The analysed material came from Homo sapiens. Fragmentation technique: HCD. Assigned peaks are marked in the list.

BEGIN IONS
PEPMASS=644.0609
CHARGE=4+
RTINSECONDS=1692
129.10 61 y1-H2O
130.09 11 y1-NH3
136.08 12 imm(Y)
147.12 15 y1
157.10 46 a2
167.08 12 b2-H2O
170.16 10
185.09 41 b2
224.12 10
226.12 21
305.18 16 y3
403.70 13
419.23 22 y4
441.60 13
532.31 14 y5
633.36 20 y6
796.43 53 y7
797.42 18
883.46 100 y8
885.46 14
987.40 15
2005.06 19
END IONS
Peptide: PSSMETRAHYNSSNKSYTLNGTK - high, 90%
Modifications: none
Explained intensity: 76%
Bond coverage: 8 of 22
From protein: Glutaryl-CoA dehydrogenase, mitochondrial (GCDH, Q92947)
Order taken from the database: P1-S2, S3-K15, G21-T22